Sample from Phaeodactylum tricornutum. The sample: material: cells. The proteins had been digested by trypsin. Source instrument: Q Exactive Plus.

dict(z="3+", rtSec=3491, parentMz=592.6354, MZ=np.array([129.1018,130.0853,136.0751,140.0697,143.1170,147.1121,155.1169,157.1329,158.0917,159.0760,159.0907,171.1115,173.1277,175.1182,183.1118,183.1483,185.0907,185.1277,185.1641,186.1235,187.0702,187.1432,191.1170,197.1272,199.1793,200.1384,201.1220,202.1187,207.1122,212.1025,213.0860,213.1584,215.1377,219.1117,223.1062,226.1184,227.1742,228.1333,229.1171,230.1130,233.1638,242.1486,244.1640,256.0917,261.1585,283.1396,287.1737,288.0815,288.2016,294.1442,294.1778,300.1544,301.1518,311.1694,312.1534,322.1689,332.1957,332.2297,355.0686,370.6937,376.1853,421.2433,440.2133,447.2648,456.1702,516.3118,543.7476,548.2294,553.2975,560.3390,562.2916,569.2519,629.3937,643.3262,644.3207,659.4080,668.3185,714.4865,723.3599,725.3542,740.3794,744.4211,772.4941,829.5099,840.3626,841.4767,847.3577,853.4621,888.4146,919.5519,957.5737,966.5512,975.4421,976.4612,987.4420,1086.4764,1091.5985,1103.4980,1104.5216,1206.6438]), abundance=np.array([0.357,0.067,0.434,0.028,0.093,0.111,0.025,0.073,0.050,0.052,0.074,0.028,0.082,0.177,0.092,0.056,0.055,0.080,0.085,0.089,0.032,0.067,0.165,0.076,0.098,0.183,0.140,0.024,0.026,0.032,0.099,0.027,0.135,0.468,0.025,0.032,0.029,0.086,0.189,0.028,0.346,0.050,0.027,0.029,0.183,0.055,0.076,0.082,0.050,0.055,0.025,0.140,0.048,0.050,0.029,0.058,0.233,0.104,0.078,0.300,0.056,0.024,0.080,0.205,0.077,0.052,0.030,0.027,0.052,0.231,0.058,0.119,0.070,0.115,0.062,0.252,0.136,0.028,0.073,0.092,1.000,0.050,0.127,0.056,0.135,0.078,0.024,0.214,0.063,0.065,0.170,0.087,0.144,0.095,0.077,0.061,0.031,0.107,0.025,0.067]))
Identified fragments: 147.1121 -> y1+, 447.2648 -> y4+, 562.2916 -> y5+, 725.3542 -> y6+, 888.4146 -> y7+, 975.4421 -> y8+, 1103.4980 -> y9+, 644.3207 -> y11++, 261.1585 -> b2+, 129.1018 -> y1-H2O+, 130.0853 -> y1-NH3+, 1086.4764 -> y9-NH3+, 543.7476 -> y9-NH3++, 233.1638 -> a2+, 136.0751 -> immonium Y
Peptide candidates:
1. IFLDALQSYYN(deam)SGRK [98%]
Modified residues: deamidation on N11
Monoisotopic mass: 1774.8890 Da
Share of listed intensity explained: 22%
Backbone bonds with an ion: 9 of 14
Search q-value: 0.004
Protein match: Uncharacterized protein (PHATRDRAFT_42543, B7FRN6)
Residues: 106-120
Taxon: Phaeodactylum tricornutum
Measured neutral mass: 1774.884 Da
Residues the ladder does not order: I1-F2, L3-D4, A5-L6, S12-R14